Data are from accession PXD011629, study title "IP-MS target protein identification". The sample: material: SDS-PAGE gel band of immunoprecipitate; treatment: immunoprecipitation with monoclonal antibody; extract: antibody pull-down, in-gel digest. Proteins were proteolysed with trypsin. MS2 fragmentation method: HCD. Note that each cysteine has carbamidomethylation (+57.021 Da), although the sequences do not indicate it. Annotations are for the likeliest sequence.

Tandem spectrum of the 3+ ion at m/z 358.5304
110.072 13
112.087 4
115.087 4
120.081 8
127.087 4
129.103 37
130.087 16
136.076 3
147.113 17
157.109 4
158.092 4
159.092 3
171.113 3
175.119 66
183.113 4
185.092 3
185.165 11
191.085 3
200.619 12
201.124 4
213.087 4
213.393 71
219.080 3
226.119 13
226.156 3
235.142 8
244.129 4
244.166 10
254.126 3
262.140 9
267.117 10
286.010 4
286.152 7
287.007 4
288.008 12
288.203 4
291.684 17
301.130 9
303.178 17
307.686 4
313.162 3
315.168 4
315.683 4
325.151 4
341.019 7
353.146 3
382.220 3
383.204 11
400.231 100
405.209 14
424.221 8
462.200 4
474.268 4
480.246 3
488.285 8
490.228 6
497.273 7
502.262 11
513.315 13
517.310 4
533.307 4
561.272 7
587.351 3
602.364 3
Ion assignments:
- 112.09: imm. R-NH3
- 157.11: y1-H2O
- 158.09: y1-NH3
- 175.12: y1
- 191.09: a2
- 200.62: y3(2+)
- 219.08: b2
- 286.15: y2-NH3
- 303.18: y2
- 315.17: internal ADK
- 382.22: y3-H2O
- 383.20: y3-NH3
- 400.23: y3
- 462.20: b4
- 497.27: b5-CH4SO
- 513.32: y4
- 561.27: b5
First choice: M(+15.99)ADKVLPQR
Reliability: 0.99
Cleavages seen: 6 of 8; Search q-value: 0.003; Observed mass: 1072.569 Da